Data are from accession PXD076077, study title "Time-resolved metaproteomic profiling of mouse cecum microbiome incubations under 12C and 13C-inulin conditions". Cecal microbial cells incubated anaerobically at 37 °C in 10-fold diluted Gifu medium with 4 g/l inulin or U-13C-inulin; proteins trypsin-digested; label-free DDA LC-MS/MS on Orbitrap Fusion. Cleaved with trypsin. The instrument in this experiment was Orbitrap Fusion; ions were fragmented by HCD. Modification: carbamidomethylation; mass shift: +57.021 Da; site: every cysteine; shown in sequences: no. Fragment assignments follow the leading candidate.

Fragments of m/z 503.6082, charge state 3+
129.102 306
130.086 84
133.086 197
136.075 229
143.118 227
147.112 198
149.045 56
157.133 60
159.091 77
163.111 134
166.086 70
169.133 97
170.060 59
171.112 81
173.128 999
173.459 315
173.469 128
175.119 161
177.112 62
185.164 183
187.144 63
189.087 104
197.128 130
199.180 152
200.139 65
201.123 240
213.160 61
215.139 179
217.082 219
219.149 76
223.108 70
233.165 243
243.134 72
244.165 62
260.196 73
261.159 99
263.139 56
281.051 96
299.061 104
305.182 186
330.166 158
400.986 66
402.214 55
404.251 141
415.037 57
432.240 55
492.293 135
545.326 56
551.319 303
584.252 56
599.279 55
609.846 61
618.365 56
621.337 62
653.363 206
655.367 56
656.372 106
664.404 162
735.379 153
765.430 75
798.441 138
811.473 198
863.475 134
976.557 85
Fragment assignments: y1+ 147.11, y3+ 305.18, y4+ 404.25, y5+ 551.32, y6+ 664.40, y7+ 811.47, b2+ 171.11, b7+ 599.28, y1-H2O+ 129.10, y1-NH3+ 130.09, a2+ 143.12
Proposed sequence: AVAQDGGVFLFVGTK
Estimated probability: 0.99
Elemental formula: C70H109N17O20 | Calculated mass: 1507.8035 Da | Bond coverage: 8 of 14 | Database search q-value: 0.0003 | Measured neutral mass: 1507.803 Da
Likely interfering peptide: SLSEILKNEGFIR [z=3] - y1+ 175.12, b2+ 201.12, y4+ 492.29, y5+ 621.34, y6+ 735.38, y7+ 863.48, y8+ 976.56